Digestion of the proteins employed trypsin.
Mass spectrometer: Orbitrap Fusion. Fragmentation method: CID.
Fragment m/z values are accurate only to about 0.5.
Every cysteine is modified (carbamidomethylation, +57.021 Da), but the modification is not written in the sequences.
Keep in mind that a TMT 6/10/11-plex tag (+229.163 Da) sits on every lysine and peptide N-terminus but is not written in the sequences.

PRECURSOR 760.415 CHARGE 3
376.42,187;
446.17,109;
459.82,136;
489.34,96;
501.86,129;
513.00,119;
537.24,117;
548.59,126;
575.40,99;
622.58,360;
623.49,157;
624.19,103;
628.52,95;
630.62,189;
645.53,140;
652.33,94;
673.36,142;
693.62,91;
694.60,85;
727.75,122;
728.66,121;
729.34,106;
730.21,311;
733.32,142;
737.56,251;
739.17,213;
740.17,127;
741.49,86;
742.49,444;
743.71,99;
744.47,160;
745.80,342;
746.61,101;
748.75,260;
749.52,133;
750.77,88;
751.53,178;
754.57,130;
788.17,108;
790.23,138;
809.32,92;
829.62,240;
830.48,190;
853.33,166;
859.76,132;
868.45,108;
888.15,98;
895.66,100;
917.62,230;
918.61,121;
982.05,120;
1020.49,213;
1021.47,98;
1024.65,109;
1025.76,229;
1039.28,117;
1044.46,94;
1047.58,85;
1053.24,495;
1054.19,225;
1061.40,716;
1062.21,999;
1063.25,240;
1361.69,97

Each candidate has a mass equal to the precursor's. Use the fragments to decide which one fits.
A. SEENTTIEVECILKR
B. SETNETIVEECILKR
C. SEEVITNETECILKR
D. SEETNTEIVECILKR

The peptide is SEETNTEIVECILKR (D). Matched ions (b and y): 14 for A, 12 for B, 13 for C and 16 for D.

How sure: 99%
Assigned peaks: 1053.24: b14^2 | 745.80: y10^2 | 917.62: y13^2 | 1020.49: b7 | 630.62: y8^2 | 853.33: y12^2 | 645.53: y3 | 790.23: b5 | 459.82: y5^2 | 754.57: prec-H2O^3 | 501.86: b7-H2O^2 | 982.05: y14^2 | 446.17: b2 | 575.40: b3 | 1021.47: b7+i | 1361.69: b10 | 741.49: y4-NH3 | 1047.58: y6